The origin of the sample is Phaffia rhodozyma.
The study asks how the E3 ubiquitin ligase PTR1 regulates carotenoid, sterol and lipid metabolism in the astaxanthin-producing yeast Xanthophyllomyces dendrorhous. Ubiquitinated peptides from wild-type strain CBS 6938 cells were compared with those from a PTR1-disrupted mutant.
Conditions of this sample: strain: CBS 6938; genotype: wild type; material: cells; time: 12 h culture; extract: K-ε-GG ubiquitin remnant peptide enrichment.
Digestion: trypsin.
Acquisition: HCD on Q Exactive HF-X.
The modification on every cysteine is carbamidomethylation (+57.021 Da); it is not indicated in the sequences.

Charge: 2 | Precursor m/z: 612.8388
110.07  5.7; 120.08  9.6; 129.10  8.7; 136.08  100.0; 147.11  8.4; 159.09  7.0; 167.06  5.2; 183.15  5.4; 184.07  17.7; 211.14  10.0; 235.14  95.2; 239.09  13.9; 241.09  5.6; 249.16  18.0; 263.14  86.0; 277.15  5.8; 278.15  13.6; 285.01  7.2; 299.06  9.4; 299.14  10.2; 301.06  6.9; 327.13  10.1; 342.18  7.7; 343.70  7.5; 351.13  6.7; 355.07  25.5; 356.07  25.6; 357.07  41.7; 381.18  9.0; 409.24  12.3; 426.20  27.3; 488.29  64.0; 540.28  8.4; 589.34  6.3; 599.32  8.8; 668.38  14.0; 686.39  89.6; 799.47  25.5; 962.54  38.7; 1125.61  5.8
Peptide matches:
1) VYYLPTPLMK | 99%
PTMs: none | Calculated mass: 1223.6624 Da | Precursor mass error: +0.5 ppm | Backbone bonds with an ion: 8 of 9 | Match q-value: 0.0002
Labelled peaks: y1 at 147.11; y2 at 278.15; y4 at 488.29; y5 at 589.34; y6 at 686.39; y6 2+ at 343.70; y7 at 799.47; y8 at 962.54; y9 at 1125.61; b2 at 263.14; b3 at 426.20; y1-H2O at 129.10; y6-H2O at 668.38; a2 at 235.14; LP-CO internal at 183.15; LP internal at 211.14; YL-CO internal at 249.16; YL internal at 277.15; YY-CO internal at 299.14; YY internal at 327.13; PLM internal at 342.18; LPTP internal at 409.24; PTPLM internal at 540.28; Y immonium at 136.08